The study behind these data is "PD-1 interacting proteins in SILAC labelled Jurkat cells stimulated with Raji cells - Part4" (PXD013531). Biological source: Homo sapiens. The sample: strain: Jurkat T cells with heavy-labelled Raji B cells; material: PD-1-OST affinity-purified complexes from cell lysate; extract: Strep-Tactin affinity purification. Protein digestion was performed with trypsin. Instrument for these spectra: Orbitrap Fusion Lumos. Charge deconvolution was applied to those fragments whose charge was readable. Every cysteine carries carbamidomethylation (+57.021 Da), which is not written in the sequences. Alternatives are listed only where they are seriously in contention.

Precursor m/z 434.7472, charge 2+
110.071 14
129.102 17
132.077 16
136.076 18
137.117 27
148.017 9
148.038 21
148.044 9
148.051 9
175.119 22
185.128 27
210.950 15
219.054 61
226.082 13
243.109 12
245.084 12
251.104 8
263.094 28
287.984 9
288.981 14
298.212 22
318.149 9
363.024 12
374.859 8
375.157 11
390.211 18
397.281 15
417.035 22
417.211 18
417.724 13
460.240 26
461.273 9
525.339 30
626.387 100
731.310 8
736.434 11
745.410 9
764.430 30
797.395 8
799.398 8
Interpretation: NQTQVLR(+10)
Match confidence: secure, 99%
Not ruled out: none in contention
Theoretical neutral mass: 867.4802 Da; Intensity explained: 31%; From protein: FAS-associated factor 2 (FAF2, Q96CS3); Organism: Homo sapiens; Precursor neutral mass: 867.480 Da; Residues whose order the peaks leave open: N1-Q2
Annotation: 185.128 (y1); 226.082 (b2-NH3); 243.109 (b2); 298.212 (y2); 397.281 (y3); 525.339 (y4); 626.387 (y5); 736.434 (y6-H2O)